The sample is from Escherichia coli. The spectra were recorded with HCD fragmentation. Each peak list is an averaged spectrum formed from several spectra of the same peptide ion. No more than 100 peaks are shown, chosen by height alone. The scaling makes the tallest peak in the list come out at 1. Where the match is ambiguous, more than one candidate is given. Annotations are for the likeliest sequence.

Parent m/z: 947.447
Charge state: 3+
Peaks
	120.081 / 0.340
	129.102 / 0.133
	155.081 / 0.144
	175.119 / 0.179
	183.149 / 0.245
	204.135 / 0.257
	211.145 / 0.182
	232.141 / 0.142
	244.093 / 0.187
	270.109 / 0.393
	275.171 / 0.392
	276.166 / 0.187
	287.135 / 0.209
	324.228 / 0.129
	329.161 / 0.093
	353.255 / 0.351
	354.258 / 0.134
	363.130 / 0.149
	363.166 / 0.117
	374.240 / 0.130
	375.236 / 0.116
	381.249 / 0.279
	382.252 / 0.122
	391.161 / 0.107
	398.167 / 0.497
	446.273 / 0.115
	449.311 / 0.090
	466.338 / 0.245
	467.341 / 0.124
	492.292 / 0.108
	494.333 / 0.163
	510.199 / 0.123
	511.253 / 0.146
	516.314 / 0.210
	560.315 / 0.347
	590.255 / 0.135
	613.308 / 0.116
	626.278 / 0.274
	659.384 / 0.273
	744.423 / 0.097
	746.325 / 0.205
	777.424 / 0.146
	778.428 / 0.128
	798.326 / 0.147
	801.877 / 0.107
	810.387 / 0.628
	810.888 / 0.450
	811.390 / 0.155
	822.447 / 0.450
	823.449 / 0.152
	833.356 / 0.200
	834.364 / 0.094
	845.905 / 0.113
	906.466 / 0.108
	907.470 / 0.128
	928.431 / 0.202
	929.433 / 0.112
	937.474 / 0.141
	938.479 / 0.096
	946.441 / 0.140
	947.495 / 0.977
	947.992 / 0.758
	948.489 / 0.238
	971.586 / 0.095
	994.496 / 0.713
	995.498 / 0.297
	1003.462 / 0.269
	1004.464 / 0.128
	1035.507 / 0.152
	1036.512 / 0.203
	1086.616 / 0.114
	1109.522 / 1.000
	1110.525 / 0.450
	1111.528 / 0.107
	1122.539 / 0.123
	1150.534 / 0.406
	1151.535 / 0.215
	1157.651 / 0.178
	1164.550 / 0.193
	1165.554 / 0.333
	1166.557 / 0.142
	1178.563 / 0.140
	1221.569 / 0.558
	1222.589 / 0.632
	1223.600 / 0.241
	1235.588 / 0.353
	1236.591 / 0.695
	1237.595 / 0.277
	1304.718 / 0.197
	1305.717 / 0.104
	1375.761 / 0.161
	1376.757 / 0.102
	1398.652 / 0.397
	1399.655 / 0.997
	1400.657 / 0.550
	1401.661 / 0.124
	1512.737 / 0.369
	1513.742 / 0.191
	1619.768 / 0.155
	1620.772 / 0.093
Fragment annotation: y10 (1109.522), y9 (994.496), b11 isotope (1222.589), y15^2+ (810.387), b11 (1221.569), internal-PGDQ (398.167), y15^2+ isotope (810.888), y7 (822.447), y10 isotope (1110.525), b10 (1150.534), internal-PGD (270.109), y5 (560.315), imm F (120.081), y9 isotope (995.498), internal-PGDQLD (626.278), y6 (659.384), b9 (1003.462), b11 2nd isotope (1223.600), b10 isotope (1151.535), b6 (746.325), b8-H2O (928.431), b7 (833.356), internal-DQ (244.093), y2 (276.166), y1 (175.119), y15^2+ 2nd isotope (811.390), y15 (1619.768), y7 isotope (823.449), b3 (363.130), internal-PGDQL (511.253), internal-PG (155.081), y8 (937.474), b9 isotope (1004.464), a10 (1122.539), b4 (510.199), y3 (375.236), y4 (446.273), y16^2+ (845.905), b8-H2O isotope (929.433), y10 2nd isotope (1111.528), y15-NH3^2+ (801.877), y8 isotope (938.479), b7 isotope (834.364), y15 isotope (1620.772)
Best match: (carb)-FDGFVHSIGFAPGDQLDGDYVNAVTR
ID confidence: 99%
Mods: carbamylation on the N-terminus
Chemical formula: C127H182N34O41
Calculated monoisotopic mass: 2839.3202 Da
Explained intensity: 48%
From protein: Enoyl-[acyl-carrier-protein] reductase [NADH] FabI (fabI, P0AEK4)
Residues: 85-110
Species: Escherichia coli
Order not fixed by the main ion series: F1-G3, V5-H6, I8-G9, P12-L16